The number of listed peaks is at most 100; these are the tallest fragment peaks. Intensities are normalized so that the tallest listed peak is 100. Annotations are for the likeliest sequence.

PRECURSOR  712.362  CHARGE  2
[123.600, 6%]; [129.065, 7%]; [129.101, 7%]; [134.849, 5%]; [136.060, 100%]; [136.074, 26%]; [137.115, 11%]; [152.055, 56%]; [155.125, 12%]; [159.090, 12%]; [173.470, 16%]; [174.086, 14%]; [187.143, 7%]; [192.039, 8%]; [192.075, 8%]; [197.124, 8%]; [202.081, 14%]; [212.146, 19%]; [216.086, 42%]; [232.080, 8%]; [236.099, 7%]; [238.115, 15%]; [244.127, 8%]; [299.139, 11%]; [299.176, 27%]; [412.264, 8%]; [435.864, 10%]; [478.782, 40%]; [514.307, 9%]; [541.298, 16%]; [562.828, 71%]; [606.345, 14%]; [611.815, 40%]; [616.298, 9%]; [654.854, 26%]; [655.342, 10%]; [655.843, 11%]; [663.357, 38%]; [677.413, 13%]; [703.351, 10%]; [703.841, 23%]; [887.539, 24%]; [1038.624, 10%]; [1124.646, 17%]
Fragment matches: y1 at 155.125 | y2 at 212.146 | y3 at 299.176 | y4 at 412.264 | y5 at 541.298 | y6 at 677.413 | y8 at 887.539 | y11++ at 611.815 | y12++ at 655.342 | b2 at 202.081 | b3 at 299.139 | y1-H2O at 137.115 | y9-H3PO4++ at 478.782 | y10-H3PO4++ at 514.307 | y11-H3PO4 at 1124.646 | y11-H3PO4++ at 562.828 | y12-H3PO4++ at 606.345 | a2 at 174.086 | p-H3PO4++ at 663.357 | p-H2O++ at 703.351 | p-NH3++ at 703.841 | y12++ isotope at 655.843
Putative peptide: NSPAS(ph)PLK(+8)ELSGK(+8), probability 99%
Modified residues: phosphorylation on S5, a heavy SILAC label on K8 and a heavy SILAC label on K13 | Elemental formula: C45[13C]12H99N12[15N]4O23P | Calculated mass: 1422.7091 Da | Matched intensity: 53% | Taxon: Homo sapiens | Precursor neutral mass: 1422.709 Da | Residues the ladder does not order: A4-S5, P6-L7

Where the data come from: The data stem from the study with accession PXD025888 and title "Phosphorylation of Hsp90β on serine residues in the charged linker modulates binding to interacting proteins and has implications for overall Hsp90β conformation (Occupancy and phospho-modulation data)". The specimen is from Homo sapiens. The mass spectrometer used for acquisition was Orbitrap Fusion.